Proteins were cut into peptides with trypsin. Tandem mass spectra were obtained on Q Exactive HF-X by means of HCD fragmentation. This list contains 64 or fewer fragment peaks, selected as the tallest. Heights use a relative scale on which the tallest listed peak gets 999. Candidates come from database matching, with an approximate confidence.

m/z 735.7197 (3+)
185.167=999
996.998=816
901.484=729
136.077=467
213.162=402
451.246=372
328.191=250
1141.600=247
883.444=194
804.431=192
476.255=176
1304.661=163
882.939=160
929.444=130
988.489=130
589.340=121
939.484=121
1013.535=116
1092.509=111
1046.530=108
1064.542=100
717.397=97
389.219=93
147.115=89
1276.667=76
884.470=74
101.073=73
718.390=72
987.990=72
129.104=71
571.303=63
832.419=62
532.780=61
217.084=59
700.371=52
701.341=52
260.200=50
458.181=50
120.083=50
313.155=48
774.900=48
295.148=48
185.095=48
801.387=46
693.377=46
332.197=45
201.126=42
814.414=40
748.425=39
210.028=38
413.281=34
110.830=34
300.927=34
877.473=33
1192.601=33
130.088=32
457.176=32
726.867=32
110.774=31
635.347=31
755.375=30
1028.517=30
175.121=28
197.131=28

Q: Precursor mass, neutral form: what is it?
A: 2204.137 Da. Working: subtract the proton mass 1.00728 from the m/z, then multiply by 3.

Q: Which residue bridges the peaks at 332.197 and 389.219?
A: gap=57.022; residue=glycine (G); residue mass=57.021

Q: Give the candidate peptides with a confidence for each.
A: {"LVDLTDRAEQYPSQLSGGQK": 0.99}

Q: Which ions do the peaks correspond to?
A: Imm-Q = 101.073 | y1-H2O = 129.104 | y1-NH3 = 130.088 | Imm-Y = 136.077 | y1 = 147.115 | internal-PS = 185.095 | a2 = 185.167 | internal-LS = 201.126 | b2 = 213.162 | internal-TD = 217.084 | internal-PSQ = 313.155 | b3 = 328.191 | y3 = 332.197 | y4 = 389.219 | y9++ = 451.246 | y5 = 476.255 | y10++ = 532.780 | b10++ = 571.303 | y6 = 589.340 | y7-NH3 = 700.371 | y7 = 717.397 | y14++ = 774.900 | y8 = 804.431 | y15++ = 832.419 | y16++ = 882.939 | y16++ iso1 = 883.444 | y9 = 901.484 | y17++ = 939.484 | y18-H2O++ = 987.990 | y18-NH3++ = 988.489 | y18++ = 996.998 | b9 = 1013.535 | y19++ = 1046.530 | y10 = 1064.542 | b10 = 1141.600 | y11 = 1192.601 | a11 = 1276.667 | b11 = 1304.661

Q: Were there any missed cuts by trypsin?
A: 1 found, after R7.

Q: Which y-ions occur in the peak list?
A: y1, y3, y4, y5, y6, y7, y8, y9, y10, y11, y14, y15, y16, y17, y18 and y19.

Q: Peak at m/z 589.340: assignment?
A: m/z 589.340 = y6; the last 6 residues (LSGGQK), charge 1+.

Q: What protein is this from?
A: Methionine ABC transporter ATP-binding protein (KII88_09370, A0AB35G1T5, Leuconostoc gelidum), residues 141 to 160 (shared; other genes: 2).